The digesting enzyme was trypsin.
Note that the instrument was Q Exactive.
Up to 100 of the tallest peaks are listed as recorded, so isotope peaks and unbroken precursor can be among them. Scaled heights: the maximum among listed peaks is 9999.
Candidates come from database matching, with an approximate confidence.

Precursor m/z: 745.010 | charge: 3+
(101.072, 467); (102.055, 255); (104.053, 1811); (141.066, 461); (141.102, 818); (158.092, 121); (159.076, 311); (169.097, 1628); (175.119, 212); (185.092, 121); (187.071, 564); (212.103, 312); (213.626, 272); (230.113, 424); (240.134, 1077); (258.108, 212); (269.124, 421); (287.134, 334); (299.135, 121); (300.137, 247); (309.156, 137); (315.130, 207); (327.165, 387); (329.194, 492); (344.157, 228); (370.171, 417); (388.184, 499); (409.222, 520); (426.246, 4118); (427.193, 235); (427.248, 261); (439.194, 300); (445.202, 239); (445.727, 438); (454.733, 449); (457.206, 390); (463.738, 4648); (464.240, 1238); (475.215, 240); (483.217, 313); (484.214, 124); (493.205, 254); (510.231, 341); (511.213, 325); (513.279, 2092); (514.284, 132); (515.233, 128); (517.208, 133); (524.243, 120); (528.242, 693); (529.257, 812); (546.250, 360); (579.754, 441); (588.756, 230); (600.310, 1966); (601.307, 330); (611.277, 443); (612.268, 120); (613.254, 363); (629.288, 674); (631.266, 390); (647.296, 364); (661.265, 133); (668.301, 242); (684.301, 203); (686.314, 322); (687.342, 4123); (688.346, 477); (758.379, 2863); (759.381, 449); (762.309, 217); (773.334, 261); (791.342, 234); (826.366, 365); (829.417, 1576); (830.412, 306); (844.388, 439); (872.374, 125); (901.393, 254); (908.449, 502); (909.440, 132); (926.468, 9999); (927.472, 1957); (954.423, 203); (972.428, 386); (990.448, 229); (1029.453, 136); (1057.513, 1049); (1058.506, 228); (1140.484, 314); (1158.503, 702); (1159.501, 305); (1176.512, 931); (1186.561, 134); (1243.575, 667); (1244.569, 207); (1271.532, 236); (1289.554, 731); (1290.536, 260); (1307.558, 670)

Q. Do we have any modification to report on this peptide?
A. No.

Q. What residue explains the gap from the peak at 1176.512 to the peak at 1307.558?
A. Difference 131.046, in line with methionine (M) (residue mass 131.040).

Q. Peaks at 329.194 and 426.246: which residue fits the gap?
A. The gap equals 97.052 and corresponds to proline (P), which has a residue mass of 97.053.

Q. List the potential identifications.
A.
#1 GTQTSATGSAGAGEMPAASSSPPGR (99%)

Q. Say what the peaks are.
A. y1 +R at 175.119, y3 +PG at 329.194, y4 +P at 426.246, y4++ at 213.626, y5 +S at 513.279, y6 +S at 600.310, y7 +S at 687.342, y8 +A at 758.379, y9 +A at 829.417, y10 +P at 926.468, y10++ at 463.738, y11 +M at 1057.513, y11++ at 529.257, y12 +E at 1186.561, y13 +G at 1243.575, y15++ +GA at 686.314, y19++ at 844.388, b2 +GT at 159.076, b3 +Q at 287.134, b4 +T at 388.184, b5 +S at 475.215, b6 +A at 546.250, b7 +T at 647.296, b12 at 990.448, b14 +GE at 1176.512, b15 +M at 1307.558, y1-NH3 at 158.092, y4-NH3 at 409.222, y10-NH3 at 909.440, y10-H2O++ at 454.733, b2-H2O at 141.066, b3-H2O at 269.124, b4-H2O at 370.171, b5-H2O at 457.206, b6-H2O at 528.242, b7-H2O at 629.288, b11-H2O at 901.393, b13-H2O at 1029.453, b14-H2O at 1158.503, b15-H2O at 1289.554, b15-NH3 at 1290.536, PA-CO internal at 141.102, PA internal at 169.097, SP internal at 185.092, GE internal at 187.071, TQ-H2O internal at 212.103, TQ internal at 230.113, PAA internal at 240.134, AGE internal at 258.108, MPA internal at 300.137, GAGE internal at 315.130, PAAS internal at 327.165, immonium Q at 101.072, immonium E at 102.055, immonium M at 104.053, y4 isotope at 427.248, y10++ isotope at 464.240, y5 isotope at 514.284, y7 isotope at 688.346, y8 isotope at 759.381, y10 isotope at 927.472, b14-H2O isotope at 1159.501, y13 isotope at 1244.569

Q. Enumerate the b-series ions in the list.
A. b2, b3, b4, b5, b6, b7, b12, b14 and b15.

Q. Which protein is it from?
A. Acetyl-CoA carboxylase ACC1 (TGVEG_221320, B9QH60), residues 1805 to 1829; number of other genes with the same peptide: 1.

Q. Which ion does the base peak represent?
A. The ion y10 gives the peak at m/z 926.468; it corresponds to the last 10 residues (PAASSSPPGR), charge 1+.